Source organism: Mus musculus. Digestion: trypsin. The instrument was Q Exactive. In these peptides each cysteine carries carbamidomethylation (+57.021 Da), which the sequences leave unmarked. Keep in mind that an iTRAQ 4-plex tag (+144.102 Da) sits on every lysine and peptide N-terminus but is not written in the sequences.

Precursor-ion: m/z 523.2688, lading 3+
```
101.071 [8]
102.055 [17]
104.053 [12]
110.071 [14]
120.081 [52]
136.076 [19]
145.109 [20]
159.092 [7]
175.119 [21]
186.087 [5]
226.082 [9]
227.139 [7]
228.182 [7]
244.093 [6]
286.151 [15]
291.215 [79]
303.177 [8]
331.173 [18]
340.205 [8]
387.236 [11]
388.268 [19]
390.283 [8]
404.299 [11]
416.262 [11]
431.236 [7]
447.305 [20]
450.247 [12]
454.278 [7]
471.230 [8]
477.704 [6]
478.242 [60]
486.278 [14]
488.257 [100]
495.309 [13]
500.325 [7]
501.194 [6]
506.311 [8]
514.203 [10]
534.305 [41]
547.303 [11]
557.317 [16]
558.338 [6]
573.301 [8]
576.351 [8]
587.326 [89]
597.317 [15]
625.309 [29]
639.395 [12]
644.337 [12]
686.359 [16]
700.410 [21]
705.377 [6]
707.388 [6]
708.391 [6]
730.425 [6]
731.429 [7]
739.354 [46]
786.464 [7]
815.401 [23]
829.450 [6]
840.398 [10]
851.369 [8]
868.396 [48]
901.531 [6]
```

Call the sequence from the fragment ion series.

The neutral mass is 1566.785 Da for the 3+ precursor at m/z 523.2688.

y ions read from the C-terminal end; the starting point is water plus a proton (19.018):
y1 175.119: +156.101 = R
y2 303.177: +128.058 = Q
y3 431.236: +128.059 = Q
y4 488.257: +57.021 = G
y5 587.326: +99.069 = V
y6 700.410: +113.084 = L/I
y7 829.450: +129.040 = E
From the last y ion to the intact peptide (MH+): 738.34 = a gap, left open

b ions: N-terminus first, starting mass one proton (1.007):
b? 331.173: +330.166 = a mass that would fit W, or A + D, or E + G, after taking off the terminal +144.10
b? 478.242: +147.069 = F
b? 625.309: +147.067 = F
b? 739.354: +114.045 = N
b? 868.396: +129.042 = E

These singly charged ions give only part of the sequence: [gap 330.166]FFNELVGQQR. Leu and Ile weigh the same, so both are written L.

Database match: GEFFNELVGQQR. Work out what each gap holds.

The gap of 330.166 is [iTRAQ4plex]-GE, calculated 330.166.
The whole peptide comes to 1566.791 Da, against 1566.785 measured.

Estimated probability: 0.99
Ion assignments:
101.071,imm. Q
102.055,imm. E
120.081,imm. F
145.109,cleaved tag
175.119,y1
186.087,GQ internal
226.082,NE-18 internal
244.093,NE internal
286.151,y2-17
303.177,y2
331.173,b2
431.236,y3
450.247,a3
471.230,y4-17
478.242,b3
488.257,y4
587.326,y5
597.317,a4
625.309,b4
700.410,y6
739.354,b5
829.450,y7
840.398,a6
851.369,b6-17
868.396,b6